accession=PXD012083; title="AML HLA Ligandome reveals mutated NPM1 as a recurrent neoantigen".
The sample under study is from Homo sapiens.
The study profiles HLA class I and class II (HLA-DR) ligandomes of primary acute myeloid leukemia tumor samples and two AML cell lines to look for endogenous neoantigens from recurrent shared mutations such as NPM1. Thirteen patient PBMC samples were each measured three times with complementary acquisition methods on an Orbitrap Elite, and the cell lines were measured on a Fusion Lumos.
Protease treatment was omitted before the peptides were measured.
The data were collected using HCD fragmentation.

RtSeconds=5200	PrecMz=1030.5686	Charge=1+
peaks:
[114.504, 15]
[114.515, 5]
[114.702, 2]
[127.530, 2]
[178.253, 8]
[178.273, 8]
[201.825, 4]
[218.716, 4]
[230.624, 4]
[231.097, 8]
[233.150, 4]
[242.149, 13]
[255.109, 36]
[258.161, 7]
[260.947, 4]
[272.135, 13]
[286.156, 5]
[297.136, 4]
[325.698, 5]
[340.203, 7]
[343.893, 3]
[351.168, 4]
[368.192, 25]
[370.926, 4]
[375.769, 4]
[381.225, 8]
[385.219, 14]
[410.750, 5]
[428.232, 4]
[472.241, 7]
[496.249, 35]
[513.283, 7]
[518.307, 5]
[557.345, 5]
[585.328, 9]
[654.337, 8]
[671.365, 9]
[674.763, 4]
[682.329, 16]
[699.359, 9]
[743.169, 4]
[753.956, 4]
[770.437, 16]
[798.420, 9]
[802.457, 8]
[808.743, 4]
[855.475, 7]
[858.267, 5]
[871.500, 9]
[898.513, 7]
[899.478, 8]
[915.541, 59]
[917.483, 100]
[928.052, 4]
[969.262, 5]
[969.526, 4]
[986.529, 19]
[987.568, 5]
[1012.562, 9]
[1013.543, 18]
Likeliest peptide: DRLQWVTI - very high, 99%
Modified residues: none
Molecular formula: C47H75N13O13
Mass error: +0.6 ppm
Bonds covered: 7 of 7
From protein: Sorting nexin-17 (SNX17, Q15036)
Residues: 357-364
Precursor neutral mass: 1029.561 Da
Matched peaks:
* 233.150 = y2
* 272.135 = b2
* 385.219 = b3
* 428.232 = int(LQW)
* 496.249 = b4-NH3
* 513.283 = b4
* 518.307 = y4
* 671.365 = a5
* 682.329 = b5-NH3
* 699.359 = b5
* 770.437 = a6
* 798.420 = b6
* 898.513 = y7-NH3
* 899.478 = b7
* 915.541 = y7
* 1012.562 = parent-H2O
* 1013.543 = parent-NH3